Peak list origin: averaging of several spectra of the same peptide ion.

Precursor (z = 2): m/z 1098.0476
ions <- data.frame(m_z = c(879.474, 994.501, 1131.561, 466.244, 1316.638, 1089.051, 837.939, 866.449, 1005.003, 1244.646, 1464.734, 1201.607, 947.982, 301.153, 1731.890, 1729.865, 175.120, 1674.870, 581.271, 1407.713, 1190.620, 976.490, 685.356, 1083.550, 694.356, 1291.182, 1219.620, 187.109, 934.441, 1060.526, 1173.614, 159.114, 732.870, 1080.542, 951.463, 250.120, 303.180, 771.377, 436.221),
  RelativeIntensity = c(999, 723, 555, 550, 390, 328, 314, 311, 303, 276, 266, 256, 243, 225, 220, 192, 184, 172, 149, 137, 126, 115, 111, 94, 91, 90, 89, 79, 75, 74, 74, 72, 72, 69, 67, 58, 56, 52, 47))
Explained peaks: 175.120: y1, 303.180: y2, 466.244: y3, 581.271: y4, 694.356: y5, 879.474: y7, 994.501: y8, 1131.561: y9, 1244.646: y10, 1407.713: y11, 1464.734: y12, 732.870: y12(2+), 1674.870: y14, 837.939: y14(2+), 1731.890: y15, 866.449: y15(2+), 947.982: y16(2+), 1005.003: y17(2+), 187.109: b2, 301.153: b3, 951.463: b9, 1201.607: b11, 1316.638: b12, 1729.865: b16, 976.490: y8-H2O, 771.377: b8-NH3, 934.441: b9-NH3, 159.114: a2, 1173.614: a11, 1089.051: prec-H2O(2+)
Match: SVNYGPLGYIHN(deam)GKIDYQR
Posterior probability: 99%
Monoisotopic mass: 2194.0807 Da | Explained intensity: 91% | Bond coverage: 15 of 18 | Order taken from the database: S1-V2, P6-L7, G13-K14

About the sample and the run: Origin (species): Escherichia coli. Tandem mass spectra were obtained by HCD.